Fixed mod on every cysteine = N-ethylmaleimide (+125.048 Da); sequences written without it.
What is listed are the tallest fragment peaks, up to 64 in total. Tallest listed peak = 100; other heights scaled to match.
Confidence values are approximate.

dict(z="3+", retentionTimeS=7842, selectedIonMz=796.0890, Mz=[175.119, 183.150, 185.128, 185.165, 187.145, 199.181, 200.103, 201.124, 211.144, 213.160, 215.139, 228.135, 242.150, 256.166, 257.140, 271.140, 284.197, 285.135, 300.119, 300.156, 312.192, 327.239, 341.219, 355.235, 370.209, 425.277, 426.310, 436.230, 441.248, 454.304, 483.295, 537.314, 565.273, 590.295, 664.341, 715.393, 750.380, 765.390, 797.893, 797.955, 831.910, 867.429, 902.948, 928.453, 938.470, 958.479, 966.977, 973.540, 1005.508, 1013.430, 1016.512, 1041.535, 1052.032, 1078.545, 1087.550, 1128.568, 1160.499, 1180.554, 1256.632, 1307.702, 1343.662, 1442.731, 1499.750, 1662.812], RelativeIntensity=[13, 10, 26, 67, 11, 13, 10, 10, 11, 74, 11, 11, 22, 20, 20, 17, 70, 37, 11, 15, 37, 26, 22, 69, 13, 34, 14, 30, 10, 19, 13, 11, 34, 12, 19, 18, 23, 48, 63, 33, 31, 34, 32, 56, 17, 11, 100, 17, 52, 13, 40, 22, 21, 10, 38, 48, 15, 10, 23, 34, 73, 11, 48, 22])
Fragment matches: y19++ = 966.98 | b2+ = 213.16 | y12+ = 1343.66 | b3+ = 284.20 | b4+ = 355.24 | a2+ = 185.17 | y8+ = 928.45 | y10+ = 1128.57 | y14+ = 1499.75 | y7+ = 765.39 | y20++ = 1016.51 | y22++ = 1087.55 | y5+ = 565.27 | y16++ = 867.43 | y17++ = 902.95 | y15++ = 831.91 | y4+ = 436.23 | y1+ = 185.13 | a4+ = 327.24 | y14++ = 750.38 | y11+ = 1256.63 | AAV internal = 242.15 | y15+ = 1662.81 | y9+ = 1041.54 | y21++ = 1052.03 | LAA internal = 256.17 | y6+ = 664.34 | b5+ = 454.30 | GAAA internal = 271.14 | y18++ = 938.47 | a5+ = 426.31 | AVG internal = 228.14 | y13+ = 1442.73 | y22-H2O++ = 1078.55 | SL internal = 201.12 | GAA internal = 200.10
Top candidate: VLAAVGAAAYGVSQSLYTVEGGHR[+10.0083], 99%
Chemical formula: C99[13C]6H166N26[15N]4O33
Calculated monoisotopic mass: 2385.2316 Da
Precursor mass error: +5.7 ppm
Species: Drosophila melanogaster
Precursor neutral mass: 2385.245 Da
Order taken from the database: V1-L2, G21-H23

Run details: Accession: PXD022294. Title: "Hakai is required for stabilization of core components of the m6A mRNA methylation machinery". The origin of the sample is Drosophila melanogaster. Sample details: strain: S2R+; material: cells; silac mix: Hakai knockdown (heavy) vs lacZ control knockdown (light), forward. The proteins underwent trypsin digestion. Instrument: Q Exactive Plus, HCD.